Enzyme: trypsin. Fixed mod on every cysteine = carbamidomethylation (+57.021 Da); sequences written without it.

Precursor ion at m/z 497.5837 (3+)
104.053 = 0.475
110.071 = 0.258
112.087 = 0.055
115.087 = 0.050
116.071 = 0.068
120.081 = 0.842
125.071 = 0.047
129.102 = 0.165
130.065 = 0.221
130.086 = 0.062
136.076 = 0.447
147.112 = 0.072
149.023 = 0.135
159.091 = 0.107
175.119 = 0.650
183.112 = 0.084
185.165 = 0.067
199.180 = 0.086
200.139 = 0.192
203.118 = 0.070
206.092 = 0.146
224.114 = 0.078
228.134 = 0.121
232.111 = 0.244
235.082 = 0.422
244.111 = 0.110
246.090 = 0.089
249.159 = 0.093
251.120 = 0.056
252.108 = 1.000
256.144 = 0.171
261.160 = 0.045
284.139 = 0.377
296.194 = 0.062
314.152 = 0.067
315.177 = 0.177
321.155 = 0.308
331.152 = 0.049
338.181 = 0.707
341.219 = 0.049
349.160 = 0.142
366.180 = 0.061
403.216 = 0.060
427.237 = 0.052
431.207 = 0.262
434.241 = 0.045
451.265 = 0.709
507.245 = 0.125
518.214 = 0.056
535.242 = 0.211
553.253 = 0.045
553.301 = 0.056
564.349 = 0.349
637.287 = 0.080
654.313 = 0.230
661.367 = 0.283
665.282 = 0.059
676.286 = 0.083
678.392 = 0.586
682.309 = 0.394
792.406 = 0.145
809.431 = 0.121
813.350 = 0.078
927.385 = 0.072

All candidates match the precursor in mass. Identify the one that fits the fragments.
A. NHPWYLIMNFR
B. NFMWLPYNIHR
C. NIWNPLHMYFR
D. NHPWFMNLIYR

Answer: D

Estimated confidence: 99%
Peak labels: 252.108 is b2, 120.081 is imm F, 451.265 is y3, 338.181 is y2, 175.119 is y1, 678.392 is y5, 104.053 is imm M, 136.076 is imm Y, 235.082 is b2-NH3, 682.309 is b5, 284.139 is PW internal, 564.349 is y4, 321.155 is y2-NH3, 661.367 is y5-NH3, 431.207 is PWF internal, 110.071 is imm H, 654.313 is a5, 535.242 is b4, 200.139 is NL-CO internal, 256.144 is PW-CO internal, 792.406 is y6-NH3, 349.160 is b3, 507.245 is a4, 809.431 is y6, 228.134 is NL internal, 159.091 is imm W, 246.090 is MN internal, 676.286 is PWFMN internal, 813.350 is b6, 224.114 is a2, 927.385 is b7, 665.282 is b5-NH3, 518.214 is b4-NH3, 112.087 is imm R-NH3, 341.219 is NLI internal, 331.152 is b3-H2O, 434.241 is y3-NH3